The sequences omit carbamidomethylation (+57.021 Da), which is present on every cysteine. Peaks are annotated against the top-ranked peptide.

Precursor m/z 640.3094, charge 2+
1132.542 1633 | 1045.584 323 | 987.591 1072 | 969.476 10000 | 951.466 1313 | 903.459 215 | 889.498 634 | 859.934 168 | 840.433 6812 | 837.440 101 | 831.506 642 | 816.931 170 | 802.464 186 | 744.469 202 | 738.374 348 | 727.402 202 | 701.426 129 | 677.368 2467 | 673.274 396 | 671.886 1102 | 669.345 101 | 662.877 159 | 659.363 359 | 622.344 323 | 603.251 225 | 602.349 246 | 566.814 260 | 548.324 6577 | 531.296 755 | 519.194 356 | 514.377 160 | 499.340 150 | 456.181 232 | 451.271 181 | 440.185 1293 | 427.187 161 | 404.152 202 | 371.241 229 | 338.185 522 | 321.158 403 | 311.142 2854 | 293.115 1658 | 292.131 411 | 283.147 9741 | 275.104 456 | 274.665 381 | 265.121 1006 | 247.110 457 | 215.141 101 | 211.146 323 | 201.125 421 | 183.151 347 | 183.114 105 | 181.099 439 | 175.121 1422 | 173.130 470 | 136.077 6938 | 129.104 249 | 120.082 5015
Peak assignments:
- y7, 969.476
- a2, 283.147
- Y immonium, 136.077
- y6, 840.433
- y4, 548.324
- F immonium, 120.082
- b2, 311.142
- y5, 677.368
- internal-YE, 293.115
- y8, 1132.542
- y1, 175.121
- y7-H2O, 951.466
- b3, 440.185
- internal-YE-CO, 265.121
- y4-NH3, 531.296
- y2, 338.185
- internal-YE-H2O, 275.104
- y2-NH3, 321.158
- y4++, 274.665
- y5-H2O, 659.363
- internal-PI-CO, 183.151
- internal-PI, 211.146
- internal-YEY, 456.181
- b4, 603.251
- y3, 451.271
Candidates:
#1 FYEYEPIYR (firm)
Formula: C63H82N12O17 | Monoisotopic mass: 1278.5921 Da | Precursor error: +9.5 ppm | Share of listed intensity explained: 85% | From protein: UDP-GalNAc:beta-1,3-N-acetylgalactosaminyltransferase 1 (B3GALNT1, O75752) | Location: 52-60 | Order not fixed by the main ion series: none

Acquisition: The sample was obtained from Homo sapiens. The data were collected using HCD fragmentation.